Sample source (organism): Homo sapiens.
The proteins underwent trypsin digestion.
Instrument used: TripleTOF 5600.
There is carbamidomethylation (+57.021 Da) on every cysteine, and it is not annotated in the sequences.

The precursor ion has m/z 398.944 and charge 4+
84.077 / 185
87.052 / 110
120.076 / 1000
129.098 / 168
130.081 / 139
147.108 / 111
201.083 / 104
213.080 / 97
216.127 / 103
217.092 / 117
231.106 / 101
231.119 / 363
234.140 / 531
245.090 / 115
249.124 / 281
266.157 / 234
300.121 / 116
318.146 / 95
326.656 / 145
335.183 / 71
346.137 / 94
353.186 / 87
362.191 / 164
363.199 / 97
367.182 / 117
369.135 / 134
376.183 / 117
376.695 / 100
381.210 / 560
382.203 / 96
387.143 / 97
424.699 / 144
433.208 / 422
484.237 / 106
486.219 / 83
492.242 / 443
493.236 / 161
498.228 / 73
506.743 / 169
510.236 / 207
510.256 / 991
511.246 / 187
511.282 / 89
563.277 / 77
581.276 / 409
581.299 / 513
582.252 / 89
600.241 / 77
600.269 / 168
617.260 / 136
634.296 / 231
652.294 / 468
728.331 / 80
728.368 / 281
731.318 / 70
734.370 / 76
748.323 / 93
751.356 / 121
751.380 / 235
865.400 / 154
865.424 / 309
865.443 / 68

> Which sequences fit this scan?
KHPDSSVNFAEFSK
Estimated probability: 0.99
Lower-ranked matches: n/a

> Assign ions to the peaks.
mz,ion
381.210,y3
510.256,y4
581.299,y5
728.368,y6
266.157,b2
652.294,b6
326.656,b6 2+
751.380,b7
376.183,b7 2+
865.424,b8
433.208,b8 2+
506.743,b9 2+
363.199,y3-H2O
492.242,y4-H2O
493.236,y4-NH3
563.277,y5-H2O
231.106,b4-NH3 2+
634.296,b6-H2O
318.146,b6-NH3 2+
367.182,b7-H2O 2+
424.699,b8-NH3 2+
498.228,b9-NH3 2+
300.121,internal-PDS
486.219,internal-PDSSV